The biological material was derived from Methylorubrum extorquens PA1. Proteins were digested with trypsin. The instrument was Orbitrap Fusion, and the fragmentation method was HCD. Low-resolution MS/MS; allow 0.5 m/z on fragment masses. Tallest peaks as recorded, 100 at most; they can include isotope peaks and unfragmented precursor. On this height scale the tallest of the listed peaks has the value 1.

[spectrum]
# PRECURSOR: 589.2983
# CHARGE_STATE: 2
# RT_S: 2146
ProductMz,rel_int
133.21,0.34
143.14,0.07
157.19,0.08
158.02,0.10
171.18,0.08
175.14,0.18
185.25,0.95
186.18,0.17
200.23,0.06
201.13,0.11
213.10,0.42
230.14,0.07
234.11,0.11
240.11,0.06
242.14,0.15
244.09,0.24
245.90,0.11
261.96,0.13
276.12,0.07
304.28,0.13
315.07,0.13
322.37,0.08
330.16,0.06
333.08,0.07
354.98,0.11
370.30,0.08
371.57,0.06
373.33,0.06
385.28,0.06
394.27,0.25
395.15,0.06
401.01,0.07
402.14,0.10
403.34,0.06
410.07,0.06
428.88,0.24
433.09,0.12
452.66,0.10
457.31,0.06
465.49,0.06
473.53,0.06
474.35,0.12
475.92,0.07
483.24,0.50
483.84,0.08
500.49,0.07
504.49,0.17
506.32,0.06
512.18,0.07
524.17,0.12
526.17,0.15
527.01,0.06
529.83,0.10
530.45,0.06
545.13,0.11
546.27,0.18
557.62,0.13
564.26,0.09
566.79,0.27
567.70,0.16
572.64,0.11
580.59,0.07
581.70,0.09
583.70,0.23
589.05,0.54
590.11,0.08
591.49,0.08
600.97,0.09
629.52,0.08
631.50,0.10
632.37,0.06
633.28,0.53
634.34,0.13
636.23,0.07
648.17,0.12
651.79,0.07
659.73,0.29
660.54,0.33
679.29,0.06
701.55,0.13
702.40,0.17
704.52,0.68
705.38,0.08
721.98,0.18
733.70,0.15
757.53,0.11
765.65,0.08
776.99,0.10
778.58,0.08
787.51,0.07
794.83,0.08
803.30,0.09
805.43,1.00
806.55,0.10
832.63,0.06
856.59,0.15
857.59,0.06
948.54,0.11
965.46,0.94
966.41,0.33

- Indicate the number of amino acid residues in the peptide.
  It contains 10 residues.

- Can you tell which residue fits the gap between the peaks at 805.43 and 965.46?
  Gap 160.03: cysteine (C) with carbamidomethylation, residue mass 160.03.

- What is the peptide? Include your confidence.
  * VLC(cam)TASLEER | 99%

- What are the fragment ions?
  175.14 y1, 304.28 y2, 433.09 y3, 546.27 y4, 633.28 y5, 704.52 y6, 805.43 y7, 965.46 y8, 483.24 y8++, 213.10 b2, 373.33 b3, 474.35 b4, 632.37 b6, 787.51 y7-H2O, 185.25 a2, 634.34 y5 isotope, 705.38 y6 isotope, 806.55 y7 isotope, 966.41 y8 isotope

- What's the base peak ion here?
  The ion at m/z 805.43 is y7, corresponding to the last 7 residues (TASLEER), charge 1+.

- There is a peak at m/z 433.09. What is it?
  For m/z 433.09, the assignment is y3: the last 3 residues (EER), charge 1+.

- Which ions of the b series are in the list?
  b2, b3, b4 and b6.